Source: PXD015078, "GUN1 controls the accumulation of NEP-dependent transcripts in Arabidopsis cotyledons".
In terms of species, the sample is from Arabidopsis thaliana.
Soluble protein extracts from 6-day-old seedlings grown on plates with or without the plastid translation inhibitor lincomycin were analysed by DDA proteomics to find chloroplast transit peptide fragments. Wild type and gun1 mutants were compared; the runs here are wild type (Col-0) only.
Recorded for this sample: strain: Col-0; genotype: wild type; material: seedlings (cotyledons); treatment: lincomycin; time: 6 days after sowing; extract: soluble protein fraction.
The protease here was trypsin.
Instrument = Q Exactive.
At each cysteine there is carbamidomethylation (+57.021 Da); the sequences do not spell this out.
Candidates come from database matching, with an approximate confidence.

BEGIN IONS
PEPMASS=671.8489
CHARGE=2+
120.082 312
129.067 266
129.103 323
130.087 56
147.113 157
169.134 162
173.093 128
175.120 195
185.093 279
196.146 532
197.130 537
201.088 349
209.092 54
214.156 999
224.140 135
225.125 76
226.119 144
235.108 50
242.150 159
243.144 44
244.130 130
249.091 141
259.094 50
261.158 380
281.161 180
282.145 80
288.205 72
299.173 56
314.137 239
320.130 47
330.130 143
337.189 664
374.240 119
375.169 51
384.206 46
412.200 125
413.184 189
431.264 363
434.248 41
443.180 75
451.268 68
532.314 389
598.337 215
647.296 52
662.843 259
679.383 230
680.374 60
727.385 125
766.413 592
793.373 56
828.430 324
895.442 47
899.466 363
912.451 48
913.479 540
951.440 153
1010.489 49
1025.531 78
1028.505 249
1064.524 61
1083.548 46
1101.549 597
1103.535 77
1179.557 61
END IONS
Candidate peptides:
1. QIGMFSFTGLNK 0.99
Chemical formula: C61H95N15O17S
Calculated mass: 1341.6751 Da
Precursor mass error: +6.1 ppm
Intensity explained: 54%
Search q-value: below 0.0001
Ions assigned: [(120.08, "immonium F"), (129.10, "y1-H2O"), (130.09, "y1-NH3"), (147.11, "y1"), (214.16, "a2"), (224.14, "b2-H2O"), (225.13, "b2-NH3"), (235.11, "FS internal"), (242.15, "b2"), (244.13, "y2-NH3"), (261.16, "y2"), (281.16, "b3-H2O"), (282.15, "b3-NH3"), (299.17, "b3"), (374.24, "y3"), (412.20, "b4-H2O"), (413.18, "b4-NH3"), (431.26, "y4"), (532.31, "y5"), (647.30, "b6-NH3"), (662.84, "prec-H2O^2"), (679.38, "y6"), (766.41, "y7"), (793.37, "b7-H2O"), (912.45, "b8"), (913.48, "y8"), (951.44, "b9-H2O"), (1064.52, "b10-H2O"), (1083.55, "y10-H2O"), (1101.55, "y10"), (1179.56, "b11-NH3")]